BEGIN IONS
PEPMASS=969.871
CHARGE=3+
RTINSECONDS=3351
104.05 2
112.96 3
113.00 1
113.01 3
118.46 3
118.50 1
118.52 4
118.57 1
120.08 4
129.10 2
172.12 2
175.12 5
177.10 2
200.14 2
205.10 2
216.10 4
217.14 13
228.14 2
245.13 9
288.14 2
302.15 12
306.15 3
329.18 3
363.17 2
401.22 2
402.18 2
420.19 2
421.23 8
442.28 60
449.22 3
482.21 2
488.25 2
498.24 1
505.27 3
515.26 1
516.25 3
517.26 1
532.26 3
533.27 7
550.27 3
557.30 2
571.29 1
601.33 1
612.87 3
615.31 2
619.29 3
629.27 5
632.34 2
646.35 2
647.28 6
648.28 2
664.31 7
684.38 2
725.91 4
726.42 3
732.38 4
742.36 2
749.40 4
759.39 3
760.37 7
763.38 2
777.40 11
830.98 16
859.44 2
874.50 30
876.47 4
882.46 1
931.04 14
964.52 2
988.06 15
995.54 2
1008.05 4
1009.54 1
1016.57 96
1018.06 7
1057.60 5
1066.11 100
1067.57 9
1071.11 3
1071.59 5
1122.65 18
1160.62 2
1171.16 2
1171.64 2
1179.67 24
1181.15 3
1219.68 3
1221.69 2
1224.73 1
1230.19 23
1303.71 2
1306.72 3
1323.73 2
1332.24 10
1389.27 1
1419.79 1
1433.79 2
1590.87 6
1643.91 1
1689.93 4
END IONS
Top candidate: MLGFTNIVGNLSPLPELVLWRDPVAR
Confidence: 0.99
Modifications: none; Elemental formula: C134H215N35O35S; Intensity explained: 81%; Protein's organism: Akkermansia muciniphila; Measured neutral mass: 2906.591 Da; Order not fixed by the main ion series: M1-L2, P13-L14, P15-E16, L17-R21, P23-A25
Labelled peaks: M immonium 104.05, F immonium 120.08, y1 175.12, int GF-CO 177.10, int NI-CO 200.14, int GF 205.10, int TN 216.10, a2 217.14, int NI 228.14, b2 245.13, int GFT-H2O 288.14, b3 302.15, int GFT 306.15, int TNI 329.18, int FTN 363.17, int GFTN 420.19, a4 421.23, y4 442.28, b4 449.22, b5-H2O 532.26, b5 550.27, y5 557.30, y10²⁺ 612.87, b6-NH3 647.28, b6 664.31, y12²⁺ 725.91, a7 749.40, b7-H2O 759.39, b7-NH3 760.37, b7 777.40, y14²⁺ 830.98, b8-NH3 859.44, y15²⁺ 874.50, b8 876.47, y7-NH3 882.46, y16²⁺ 931.04, y17²⁺ 988.06, y8-NH3 995.54, y18-NH3²⁺ 1008.05, y18²⁺ 1016.57, y19-NH3²⁺ 1057.60, y19²⁺ 1066.11, y20²⁺ 1122.65, b11 1160.62, y21-NH3²⁺ 1171.16, y21²⁺ 1179.67, y22-NH3²⁺ 1221.69, y10 1224.73, y22²⁺ 1230.19, y24-NH3²⁺ 1323.73, y24²⁺ 1332.24, y12-NH3 1433.79

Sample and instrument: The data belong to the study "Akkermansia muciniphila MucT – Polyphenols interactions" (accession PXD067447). Biological source: Akkermansia muciniphila ATCC BAA-835. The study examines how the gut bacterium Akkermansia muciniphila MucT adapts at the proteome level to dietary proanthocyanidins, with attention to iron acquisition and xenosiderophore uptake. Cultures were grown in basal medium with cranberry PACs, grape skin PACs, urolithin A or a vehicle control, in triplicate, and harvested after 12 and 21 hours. Sample conditions: strain: MucT (ATCC BAA-835); material: cells; medium: basal medium; treatment: vehicle control; time: 21 h. Proteins were proteolysed with trypsin. Precursors were fragmented using HCD; instrument: Orbitrap Exploris 480.